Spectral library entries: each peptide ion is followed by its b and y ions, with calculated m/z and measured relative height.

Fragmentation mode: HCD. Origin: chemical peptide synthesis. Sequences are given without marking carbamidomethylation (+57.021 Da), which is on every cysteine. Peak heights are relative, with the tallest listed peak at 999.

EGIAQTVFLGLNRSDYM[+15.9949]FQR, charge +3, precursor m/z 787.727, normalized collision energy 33
• 175.12 -- 240 (y1+)
• 187.07 -- 581 (b2+)
• 300.16 -- 491 (b3+)
• 303.18 -- 20 (y2+)
• 371.19 -- 115 (b4+)
• 450.25 -- 43 (y3+)
• 499.25 -- 35 (b5+)
• 616.78 -- 50 (y9++)
• 673.32 -- 50 (y10++)
• 701.83 -- 458 (y11++)
• 758.37 -- 293 (y12++)
• 760.34 -- 240 (y5+)
• 801.42 -- 64 (b15++)
• 831.91 -- 775 (y13++)
• 881.44 -- 517 (y14++)
• 882.95 -- 77 (b16++)
• 931.96 -- 999 (y15++)
• 956.47 -- 120 (b17++)
• 962.40 -- 50 (y7+)
• 995.99 -- 549 (y16++)
• 1031.51 -- 687 (y17++)

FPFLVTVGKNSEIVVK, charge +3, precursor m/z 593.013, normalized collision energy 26
• 147.11 -- 78 (y1+)
• 245.13 -- 225 (b2+)
• 246.18 -- 77 (y2+)
• 345.25 -- 22 (y3+)
• 392.20 -- 57 (b3+)
• 394.73 -- 8 (y7++)
• 458.33 -- 36 (y4+)
• 458.78 -- 21 (y8++)
• 487.29 -- 61 (y9++)
• 505.28 -- 34 (b4+)
• 536.82 -- 47 (y10++)
• 552.32 -- 8 (b10++)
• 587.35 -- 259 (y11++)
• 604.35 -- 49 (b5+)
• 636.88 -- 263 (y12++)
• 660.35 -- 28 (b12++)
• 674.41 -- 46 (y6+)
• 693.42 -- 315 (y13++)
• 705.40 -- 25 (b6+)
• 716.90 -- 41 (b13++)
• 766.43 -- 30 (b14++)
• 766.96 -- 999 (y14++)
• 788.45 -- 139 (y7+)
• 804.47 -- 12 (b7+)
• 815.48 -- 523 (y15++)
• 861.49 -- 19 (b8+)
• 916.55 -- 11 (y8+)
• 973.57 -- 86 (y9+)
• 1072.64 -- 12 (y10+)
• 1173.68 -- 28 (y11+)
• 1272.75 -- 8 (y12+)

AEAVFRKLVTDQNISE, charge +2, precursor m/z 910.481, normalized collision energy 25
• 148.06 -- 18 (y1+)
• 201.09 -- 99 (b2+)
• 235.09 -- 92 (y2+)
• 272.12 -- 192 (b3+)
• 348.18 -- 30 (y3+)
• 371.19 -- 97 (b4+)
• 462.22 -- 36 (y4+)
• 518.26 -- 22 (b5+)
• 558.33 -- 17 (b10++)
• 590.28 -- 191 (y5+)
• 615.85 -- 88 (b11++)
• 651.85 -- 25 (y11++)
• 674.36 -- 98 (b6+)
• 679.88 -- 93 (b12++)
• 705.30 -- 25 (y6+)
• 725.39 -- 32 (y12++)
• 736.90 -- 730 (b13++)
• 774.92 -- 35 (y13++)
• 793.44 -- 999 (b14++)
• 802.46 -- 119 (b7+)
• 806.35 -- 122 (y7+)
• 810.44 -- 174 (y14++)
• 836.95 -- 410 (b15++)
• 905.42 -- 62 (y8+)
• 915.54 -- 250 (b8+)
• 1014.61 -- 410 (b9+)
• 1018.51 -- 25 (y9+)
• 1115.66 -- 97 (b10+)
• 1146.60 -- 23 (y10+)
• 1230.68 -- 303 (b11+)
• 1302.70 -- 37 (y11+)
• 1358.74 -- 66 (b12+)
• 1449.77 -- 40 (y12+)
• 1472.79 -- 35 (b13+)

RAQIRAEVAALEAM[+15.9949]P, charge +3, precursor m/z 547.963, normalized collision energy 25
• 116.07 -- 515 (y1+)
• 263.11 -- 84 (y2+)
• 334.14 -- 21 (y3+)
• 356.20 -- 6 (b3+)
• 413.24 -- 7 (b7++)
• 462.77 -- 7 (b8++)
• 498.29 -- 26 (b9++)
• 533.81 -- 159 (b10++)
• 590.35 -- 254 (b11++)
• 654.87 -- 703 (b12++)
• 690.39 -- 979 (b13++)
• 763.91 -- 999 (b14++)

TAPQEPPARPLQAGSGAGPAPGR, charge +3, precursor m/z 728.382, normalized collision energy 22
• 173.09 -- 44 (b2+)
• 497.28 -- 29 (y5+)
• 527.25 -- 175 (b5+)
• 554.30 -- 35 (y6+)
• 780.42 -- 50 (y17++)
• 815.42 -- 30 (b17++)
• 826.42 -- 36 (y10+)
• 828.95 -- 999 (y18++)
• 843.93 -- 22 (b18++)
• 893.47 -- 173 (y19++)
• 957.50 -- 38 (y20++)
• 1006.03 -- 145 (y21++)

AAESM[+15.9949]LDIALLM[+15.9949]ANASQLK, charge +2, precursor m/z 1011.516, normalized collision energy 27
• 147.11 -- 120 (y1+)
• 260.20 -- 150 (y2+)
• 359.16 -- 195 (b4+)
• 388.26 -- 145 (y3+)
• 475.29 -- 259 (y4+)
• 506.19 -- 253 (b5+)
• 546.32 -- 143 (y5+)
• 619.28 -- 242 (b6+)
• 660.37 -- 269 (y6+)
• 731.40 -- 426 (y7+)
• 734.30 -- 545 (b7+)
• 847.39 -- 316 (b8+)
• 878.44 -- 665 (y8+)
• 918.42 -- 305 (b9+)
• 991.52 -- 759 (y9+)
• 1031.51 -- 141 (b10+)
• 1104.61 -- 754 (y10+)
• 1144.59 -- 135 (b11+)
• 1175.65 -- 999 (y11+)
• 1288.73 -- 331 (y12+)
• 1403.76 -- 495 (y13+)
• 1516.84 -- 230 (y14+)

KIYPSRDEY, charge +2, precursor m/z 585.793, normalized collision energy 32
• 182.08 -- 14 (y1+)
• 242.19 -- 61 (b2+)
• 383.67 -- 57 (y6++)
• 405.25 -- 75 (b3+)
• 465.20 -- 37 (y7++)
• 495.26 -- 11 (b8++)
• 582.25 -- 8 (y4+)
• 669.28 -- 42 (y5+)
• 766.34 -- 763 (y6+)
• 929.40 -- 999 (y7+)
• 989.51 -- 6 (b8+)
• 1042.48 -- 370 (y8+)

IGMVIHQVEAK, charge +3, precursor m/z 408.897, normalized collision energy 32
• 147.11 -- 485 (y1+)
• 171.11 -- 94 (b2+)
• 218.15 -- 677 (y2+)
• 347.19 -- 196 (y3+)
• 356.19 -- 596 (y6++)
• 412.73 -- 312 (y7++)
• 446.26 -- 315 (y4+)
• 462.27 -- 204 (y8++)
• 527.79 -- 49 (y9++)
• 556.30 -- 428 (y10++)
• 574.32 -- 370 (y5+)
• 711.38 -- 999 (y6+)
• 824.46 -- 474 (y7+)
• 923.53 -- 171 (y8+)